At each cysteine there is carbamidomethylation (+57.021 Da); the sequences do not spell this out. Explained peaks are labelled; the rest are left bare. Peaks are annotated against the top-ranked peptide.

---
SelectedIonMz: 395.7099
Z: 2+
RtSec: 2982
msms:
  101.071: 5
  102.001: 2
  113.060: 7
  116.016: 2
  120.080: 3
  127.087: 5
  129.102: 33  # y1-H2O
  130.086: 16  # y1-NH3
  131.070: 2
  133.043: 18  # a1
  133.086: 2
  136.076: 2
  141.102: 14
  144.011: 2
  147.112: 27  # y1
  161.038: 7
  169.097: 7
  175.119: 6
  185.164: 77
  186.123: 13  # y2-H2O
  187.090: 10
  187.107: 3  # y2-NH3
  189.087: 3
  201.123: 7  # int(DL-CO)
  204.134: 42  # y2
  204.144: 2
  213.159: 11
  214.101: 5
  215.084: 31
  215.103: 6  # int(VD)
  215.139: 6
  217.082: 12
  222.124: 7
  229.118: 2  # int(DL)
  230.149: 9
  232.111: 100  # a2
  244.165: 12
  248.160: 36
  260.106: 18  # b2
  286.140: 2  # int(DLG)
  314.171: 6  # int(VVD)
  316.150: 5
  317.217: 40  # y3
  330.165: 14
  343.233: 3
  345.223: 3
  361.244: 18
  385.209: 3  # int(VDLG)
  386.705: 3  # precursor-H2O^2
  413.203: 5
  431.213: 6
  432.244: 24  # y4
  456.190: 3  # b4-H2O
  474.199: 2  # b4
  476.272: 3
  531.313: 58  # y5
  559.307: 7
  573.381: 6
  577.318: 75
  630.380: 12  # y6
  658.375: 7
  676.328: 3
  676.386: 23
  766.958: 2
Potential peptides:
1. CVVDLGK	very high
Modified residues: only the fixed ones
Error: -0.3 ppm
Explained intensity: 48%
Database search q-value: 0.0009
Protein match: Golgi apparatus protein 1 (GLG1, A0A2B4RWU0)
Residues: 785-791
Species: Stylophora pistillata
Precursor neutral mass: 789.405 Da

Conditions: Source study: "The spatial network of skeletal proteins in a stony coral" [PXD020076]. organism=Stylophora pistillata. The sample: material: skeleton (cleaned skeletal powder); treatment: BS3 cross-linking; extract: EDTA-soluble skeletal organic matrix. The digestion used trypsin. Instrument for these spectra: Q Exactive HF.